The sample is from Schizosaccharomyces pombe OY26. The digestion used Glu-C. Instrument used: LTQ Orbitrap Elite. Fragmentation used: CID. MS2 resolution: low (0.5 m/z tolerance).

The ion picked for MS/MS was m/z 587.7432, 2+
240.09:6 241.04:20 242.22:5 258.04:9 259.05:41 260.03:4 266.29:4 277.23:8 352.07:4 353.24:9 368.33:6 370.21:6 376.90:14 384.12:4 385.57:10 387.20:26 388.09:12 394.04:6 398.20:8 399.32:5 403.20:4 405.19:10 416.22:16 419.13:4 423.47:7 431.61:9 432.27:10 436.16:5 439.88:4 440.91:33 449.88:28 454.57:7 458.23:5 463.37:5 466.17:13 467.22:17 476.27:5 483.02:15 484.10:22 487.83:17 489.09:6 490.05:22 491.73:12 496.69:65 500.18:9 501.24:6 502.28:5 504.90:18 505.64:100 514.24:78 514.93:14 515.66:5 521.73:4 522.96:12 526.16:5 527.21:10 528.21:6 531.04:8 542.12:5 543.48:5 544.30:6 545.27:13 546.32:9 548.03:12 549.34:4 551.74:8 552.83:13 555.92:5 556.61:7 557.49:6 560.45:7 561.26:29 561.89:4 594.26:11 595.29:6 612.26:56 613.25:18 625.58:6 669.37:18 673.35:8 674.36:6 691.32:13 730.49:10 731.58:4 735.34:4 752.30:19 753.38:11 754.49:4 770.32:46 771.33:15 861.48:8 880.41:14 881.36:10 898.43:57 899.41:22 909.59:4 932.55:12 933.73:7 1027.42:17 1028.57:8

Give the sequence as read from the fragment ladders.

Converting the precursor at m/z 587.7432 (2+) to neutral mass gives 1173.472 Da.

y series from the C-terminal end, starting value H2O + H+ (19.018):
y2 277.23: +258.21 = tentatively E + E
y3 405.19: +127.96 = K/Q
y ion 691.32: +286.13 = an unassigned stretch
Difference between MH+ and the last y ion: 483.16 = an unassigned stretch

Stepping through the b ions from the N-terminus, beginning from a proton (1.007):
b ion 353.24: +352.23 = an unassigned stretch
b ion 484.10: +130.86 = M
b ion 612.26: +128.16 = K/Q
b ion 669.37: +57.11 = G
b ion 770.32: +100.95 = T
b ion 898.43: +128.11 = K/Q
b ion 1027.42: +128.99 = E
Beyond the last b ion, up to the whole peptide (MH+, less water): 129.05 = E

Partial sequence: [352.23]M(K/Q)GT(K/Q)EE.

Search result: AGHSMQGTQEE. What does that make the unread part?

352.23: AGHS, 352.150 by calculation
The whole peptide comes to 1173.472 Da, against 1173.472 measured.

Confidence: 99%
Identified fragments: y2 (277.23) | y3 (405.19) | y6 (691.32) | b4 (353.24) | b5 (484.10) | b6 (612.26) | b7 (669.37) | b8 (770.32) | b9 (898.43) | b10 (1027.42) | b10++ (514.24) | y2-H2O (259.05) | y5-H2O (545.27) | y6-H2O (673.35) | b5-H2O (466.17) | b6-H2O (594.26) | b8-H2O (752.30) | b9-H2O (880.41) | b6 13C (613.25) | b8-H2O 13C (753.38) | b8 13C (771.33) | b9 13C (899.41) | b10 13C (1028.57)